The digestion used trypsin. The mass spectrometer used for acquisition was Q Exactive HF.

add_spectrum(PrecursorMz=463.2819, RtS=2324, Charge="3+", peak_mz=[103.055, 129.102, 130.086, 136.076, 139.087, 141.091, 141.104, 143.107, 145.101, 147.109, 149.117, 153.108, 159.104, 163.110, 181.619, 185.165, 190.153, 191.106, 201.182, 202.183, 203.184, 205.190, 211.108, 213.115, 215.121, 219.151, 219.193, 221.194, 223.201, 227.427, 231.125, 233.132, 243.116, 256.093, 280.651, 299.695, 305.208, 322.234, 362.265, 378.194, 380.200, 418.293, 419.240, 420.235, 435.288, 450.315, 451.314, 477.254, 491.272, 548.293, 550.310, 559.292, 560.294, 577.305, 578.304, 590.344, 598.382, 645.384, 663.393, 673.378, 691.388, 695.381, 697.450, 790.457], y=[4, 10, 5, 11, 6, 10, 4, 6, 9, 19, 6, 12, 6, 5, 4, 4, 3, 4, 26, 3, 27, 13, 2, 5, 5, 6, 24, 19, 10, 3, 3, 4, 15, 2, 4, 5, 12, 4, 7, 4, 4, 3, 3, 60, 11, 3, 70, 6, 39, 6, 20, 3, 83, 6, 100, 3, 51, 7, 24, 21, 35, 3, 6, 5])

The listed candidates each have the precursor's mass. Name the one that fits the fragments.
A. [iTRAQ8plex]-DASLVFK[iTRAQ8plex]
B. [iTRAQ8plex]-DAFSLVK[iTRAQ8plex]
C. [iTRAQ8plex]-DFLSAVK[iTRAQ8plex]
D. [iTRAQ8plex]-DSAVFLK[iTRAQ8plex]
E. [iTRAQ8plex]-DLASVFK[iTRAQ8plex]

Choice A, [iTRAQ8plex]-DASLVFK[iTRAQ8plex].

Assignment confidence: 0.98
What each peak is: b3 578.304, b3-H2O 560.294, y1 451.314, b1 420.235, y2 598.382, b2 491.272, b4 691.388, a4 663.393, b4-H2O 673.378, a3 550.310, tag ion 305.208, y3 697.450, y2++ 299.695, b5 790.457